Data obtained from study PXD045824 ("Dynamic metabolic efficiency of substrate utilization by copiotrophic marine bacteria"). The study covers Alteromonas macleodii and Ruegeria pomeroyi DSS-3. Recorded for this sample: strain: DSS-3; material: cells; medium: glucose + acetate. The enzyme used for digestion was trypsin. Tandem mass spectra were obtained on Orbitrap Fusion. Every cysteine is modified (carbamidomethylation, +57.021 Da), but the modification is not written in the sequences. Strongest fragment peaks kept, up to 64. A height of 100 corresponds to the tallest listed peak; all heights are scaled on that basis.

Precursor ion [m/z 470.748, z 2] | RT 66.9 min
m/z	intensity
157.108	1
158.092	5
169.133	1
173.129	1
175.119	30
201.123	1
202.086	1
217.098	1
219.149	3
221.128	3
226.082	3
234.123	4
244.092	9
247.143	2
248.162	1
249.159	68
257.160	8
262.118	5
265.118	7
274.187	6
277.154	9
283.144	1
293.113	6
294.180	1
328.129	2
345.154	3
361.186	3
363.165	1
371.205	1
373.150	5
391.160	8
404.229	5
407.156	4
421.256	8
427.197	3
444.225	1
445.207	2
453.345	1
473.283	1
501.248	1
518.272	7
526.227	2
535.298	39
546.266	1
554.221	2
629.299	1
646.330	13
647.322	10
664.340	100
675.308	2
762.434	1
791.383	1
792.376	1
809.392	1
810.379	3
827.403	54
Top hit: LYENFVR
Confidence: 0.99
Modified residues: none | Elemental formula: C44H65N11O12 | Calculated monoisotopic mass: 939.4814 Da | Explained intensity: 89% | Cleavages seen: 6 of 6 | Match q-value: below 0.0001 | Protein's organism: Ruegeria pomeroyi
Peak identities:
157.108	1	y1-18
158.092	5	y1-17
169.133	1	none
173.129	1	none
175.119	30	y1
201.123	1	none
202.086	1	none
217.098	1	none
219.149	3	int(FV-28)
221.128	3	none
226.082	3	int(EN-18)
234.123	4	int(NF-28)
244.092	9	int(EN)
247.143	2	int(FV)
248.162	1	none
249.159	68	a2
257.160	8	y2-17
262.118	5	int(NF)
265.118	7	int(YE-28)
274.187	6	y2
277.154	9	b2
283.144	1	none
293.113	6	int(YE)
294.180	1	none
328.129	2	none
345.154	3	none
361.186	3	int(NFV)
363.165	1	none
371.205	1	none
373.150	5	int(ENF-18)
391.160	8	int(ENF)
404.229	5	y3-17
407.156	4	int(YEN)
421.256	8	y3
427.197	3	none
444.225	1	none
445.207	2	none
453.345	1	none
473.283	1	none
501.248	1	none
518.272	7	y4-17
526.227	2	none
535.298	39	y4
546.266	1	none
554.221	2	int(YENF)
629.299	1	none
646.330	13	y5-18
647.322	10	none
664.340	100	y5
675.308	2	none
762.434	1	none
791.383	1	none
792.376	1	none
809.392	1	y6-18
810.379	3	y6-17
827.403	54	y6